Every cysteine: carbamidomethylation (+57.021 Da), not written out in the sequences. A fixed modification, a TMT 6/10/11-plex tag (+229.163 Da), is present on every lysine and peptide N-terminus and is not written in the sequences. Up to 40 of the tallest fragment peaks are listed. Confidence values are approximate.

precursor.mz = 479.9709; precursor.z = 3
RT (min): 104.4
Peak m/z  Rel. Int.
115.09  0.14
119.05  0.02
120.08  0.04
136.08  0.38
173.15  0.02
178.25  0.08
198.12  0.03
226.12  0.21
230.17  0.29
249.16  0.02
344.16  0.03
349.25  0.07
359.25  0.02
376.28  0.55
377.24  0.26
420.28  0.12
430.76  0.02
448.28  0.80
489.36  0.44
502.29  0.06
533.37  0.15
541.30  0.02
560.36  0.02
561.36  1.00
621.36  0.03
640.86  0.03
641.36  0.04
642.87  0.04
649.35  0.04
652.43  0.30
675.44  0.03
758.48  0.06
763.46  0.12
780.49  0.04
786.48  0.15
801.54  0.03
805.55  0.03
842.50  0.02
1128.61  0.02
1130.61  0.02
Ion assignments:
* 120.08 = imm. F
* 136.08 = imm. Y
* 198.12 = internal PQ-CO
* 226.12 = internal PQ
* 230.17 = cleaved tag
* 349.25 = a1
* 359.25 = y1-NH3
* 376.28 = y1
* 377.24 = b1
* 420.28 = a2
* 430.76 = y5-NH3^2
* 448.28 = b2
* 489.36 = y2
* 533.37 = a3
* 561.36 = b3
* 652.43 = y3
* 758.48 = a5
* 763.46 = y4-NH3
* 780.49 = y4
* 786.48 = b5
Top hit: FALPQYLK
Estimated probability: 0.99
Elemental formula: C65[13C]8H114N12[15N]2O15; Calculated mass: 1436.8797 Da; Error: +7.7 ppm; Protein match: Alpha-S2-casein (CSN1S2, P02663); Species: Bos taurus; Precursor neutral mass: 1436.891 Da

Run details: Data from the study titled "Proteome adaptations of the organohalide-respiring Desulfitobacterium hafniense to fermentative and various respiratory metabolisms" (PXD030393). organism=Desulfitobacterium hafniense DCB-2. Peptides were generated by digestion with trypsin. Instrument used: Orbitrap Fusion Lumos. Fragmentation used: HCD.